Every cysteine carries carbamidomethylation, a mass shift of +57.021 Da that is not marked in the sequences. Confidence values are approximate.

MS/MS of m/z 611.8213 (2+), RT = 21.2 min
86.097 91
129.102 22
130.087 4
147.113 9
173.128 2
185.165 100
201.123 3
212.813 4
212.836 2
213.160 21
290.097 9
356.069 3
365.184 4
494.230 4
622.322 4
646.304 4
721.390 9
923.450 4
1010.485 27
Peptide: VISSDVKESMK (very high)
Mods: none | Calculated monoisotopic mass: 1221.6275 Da | Error: +0.5 ppm | Intensity explained: 96% | Backbone bonds with an ion: 7 of 10 | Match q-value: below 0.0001 | Residues the ladder does not order: V1-I2, S4-D5, S9-M10
Annotated peaks:
imm L/I 86.097
y1-H2O 129.102
y1-NH3 130.087
y1 147.113
internal-IS-CO 173.128
a2 185.165
internal-IS 201.123
b2 213.160
internal-SSD 290.097
y3 365.184
y4 494.230
y5 622.322
y6 721.390
y8 923.450
y9 1010.485

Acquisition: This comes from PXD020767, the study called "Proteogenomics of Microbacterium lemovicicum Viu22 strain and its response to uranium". Species sampled: Microbacterium sp. LEw-1055. Sample details: strain: Viu22. Cleaved with trypsin. Instrument | Q Exactive HF.